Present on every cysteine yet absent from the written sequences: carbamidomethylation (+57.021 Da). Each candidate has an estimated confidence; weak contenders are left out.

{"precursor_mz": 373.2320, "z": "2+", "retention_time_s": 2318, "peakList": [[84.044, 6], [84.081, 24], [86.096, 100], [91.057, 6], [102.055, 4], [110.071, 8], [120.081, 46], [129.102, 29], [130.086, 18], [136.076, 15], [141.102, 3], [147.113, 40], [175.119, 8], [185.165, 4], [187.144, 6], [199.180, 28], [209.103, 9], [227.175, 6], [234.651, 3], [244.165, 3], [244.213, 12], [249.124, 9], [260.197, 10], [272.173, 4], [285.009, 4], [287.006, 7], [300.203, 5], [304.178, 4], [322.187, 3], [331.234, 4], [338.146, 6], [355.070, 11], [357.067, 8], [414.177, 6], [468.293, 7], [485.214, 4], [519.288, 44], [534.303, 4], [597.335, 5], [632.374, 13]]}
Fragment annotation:
86.096: imm(L/I)
175.119: y1
199.180: a2
227.175: b2
519.288: y5
632.374: y6
Leading candidate: LLGSSIR
Confidence: fair

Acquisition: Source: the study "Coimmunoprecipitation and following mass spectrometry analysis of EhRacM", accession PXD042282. Sampled organism(s): Entamoeba histolytica HM-1:IMSS. Experimental condition: strain: HM-1:IMSS; material: trophozoites; genotype: empty vector (pEhEx-HA mock); treatment: DSP crosslinking; medium: BIS medium; extract: anti-HA co-immunoprecipitation eluate. The sample was digested using trypsin. Analysis was carried out on Orbitrap Fusion Lumos.